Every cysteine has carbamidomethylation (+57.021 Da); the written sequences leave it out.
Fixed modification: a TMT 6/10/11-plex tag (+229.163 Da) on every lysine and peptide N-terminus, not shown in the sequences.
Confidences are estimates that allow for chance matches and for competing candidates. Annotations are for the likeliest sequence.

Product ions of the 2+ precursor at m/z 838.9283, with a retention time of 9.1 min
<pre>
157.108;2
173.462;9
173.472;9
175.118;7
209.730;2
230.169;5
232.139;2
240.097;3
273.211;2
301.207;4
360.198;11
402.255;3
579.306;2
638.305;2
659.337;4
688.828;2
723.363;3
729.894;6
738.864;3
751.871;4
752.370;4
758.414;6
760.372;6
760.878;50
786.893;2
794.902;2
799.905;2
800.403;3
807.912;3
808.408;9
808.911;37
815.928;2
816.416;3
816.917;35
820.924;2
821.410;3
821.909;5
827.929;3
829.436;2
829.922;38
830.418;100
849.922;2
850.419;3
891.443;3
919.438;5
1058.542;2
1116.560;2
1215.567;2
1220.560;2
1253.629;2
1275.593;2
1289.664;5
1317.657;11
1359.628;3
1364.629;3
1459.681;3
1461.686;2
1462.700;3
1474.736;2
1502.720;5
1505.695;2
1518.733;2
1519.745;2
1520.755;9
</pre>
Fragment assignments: y1-H2O at 157.11 | y1 at 175.12 | intact tag at 230.17 | y2 at 232.14 | a1 at 273.21 | b1 at 301.21 | y3 at 360.20 | b2 at 402.26 | y11++ at 638.31 | y6 at 659.34 | y12++ at 688.83 | b11++ at 723.36 | b12++ at 751.87 | b12++ 13C at 752.37 | y7 at 758.41 | precursor-H2O++ at 829.92 | precursor-NH3++ at 830.42 | a6 at 891.44 | b6 at 919.44 | y11 at 1275.59 | a10 at 1289.66 | b10 at 1317.66 | y12-NH3 at 1359.63 | a12 at 1474.74 | b12 at 1502.72
Suggested sequence: ATHTQEVLGEQGR + a sodium ion in place of a proton (+21.982 Da) (site open) - 90%
Protein match: 40S ribosomal protein S3 (CTHT_0026360, G0S6I7)
Protein's organism: Chaetomium thermophilum
Observed mass: 1675.842 Da

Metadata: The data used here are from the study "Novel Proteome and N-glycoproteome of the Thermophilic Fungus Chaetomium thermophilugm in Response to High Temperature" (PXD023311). Taxonomy: Thermochaetoides thermophila. The study asks how the thermophilic fungus Chaetomium thermophilum adapts to high temperature. Mycelia grown for 3 days at the minimum, optimum and maximum growth temperatures (30, 50 and 55 °C) were compared by TMT-labelled quantitative proteomics and HILIC-enriched N-glycoproteomics. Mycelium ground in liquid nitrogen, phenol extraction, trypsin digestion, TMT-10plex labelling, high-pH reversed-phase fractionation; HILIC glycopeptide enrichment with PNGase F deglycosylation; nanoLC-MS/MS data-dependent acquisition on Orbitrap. Sample conditions: strain: CGMCC 3.17990; material: mycelium; medium: CCM medium; time: 3 days growth; temperature: 30, 50 and 55 °C mixed in one TMT set; fraction: 7. Protease: trypsin. Fragmentation was carried out by HCD, with Q Exactive Plus as the instrument.